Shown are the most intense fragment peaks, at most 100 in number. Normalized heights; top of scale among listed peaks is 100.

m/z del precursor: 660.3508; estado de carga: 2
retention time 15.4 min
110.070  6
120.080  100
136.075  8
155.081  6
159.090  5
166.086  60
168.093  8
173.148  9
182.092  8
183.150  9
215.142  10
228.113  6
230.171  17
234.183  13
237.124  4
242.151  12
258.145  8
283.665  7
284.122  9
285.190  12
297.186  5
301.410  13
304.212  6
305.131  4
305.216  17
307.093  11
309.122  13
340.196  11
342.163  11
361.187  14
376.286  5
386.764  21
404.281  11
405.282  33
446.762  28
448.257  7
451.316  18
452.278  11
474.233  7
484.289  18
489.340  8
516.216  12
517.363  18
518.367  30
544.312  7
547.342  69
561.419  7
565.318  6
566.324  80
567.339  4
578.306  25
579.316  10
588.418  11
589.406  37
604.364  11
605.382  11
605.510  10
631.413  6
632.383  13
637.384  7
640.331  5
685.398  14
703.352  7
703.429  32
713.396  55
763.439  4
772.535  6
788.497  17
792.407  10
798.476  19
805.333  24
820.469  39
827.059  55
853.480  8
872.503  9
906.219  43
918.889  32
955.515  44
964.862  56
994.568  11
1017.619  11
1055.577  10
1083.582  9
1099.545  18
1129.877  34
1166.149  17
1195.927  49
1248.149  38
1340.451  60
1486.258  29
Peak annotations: 120.080 -> F immonium; 166.086 -> y1+; 237.124 -> y2+; 305.216 -> tag ion; 452.278 -> b1+; 566.324 -> b2+; 685.398 -> a3+; 713.396 -> b3+; 955.515 -> b5+; 1055.577 -> a6+; 1083.582 -> b6+
Plausible peptides:
1. (+304.21)-FNFLEQAF (near certain)
Modifications: a TMTpro tag on the N-terminus
Elemental formula: C58[13C]7H91N11[15N]2O16
Bonds covered: 6 of 7
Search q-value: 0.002

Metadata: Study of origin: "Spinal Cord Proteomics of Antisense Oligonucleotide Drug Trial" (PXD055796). The sample was sourced from Homo sapiens. Recorded for this sample: run type: fraction series; material: spinal cord tissue; extract: high-pH reversed-phase peptide fraction; fraction: 06. The sample was digested using trypsin. Setup: Orbitrap Astral, HCD.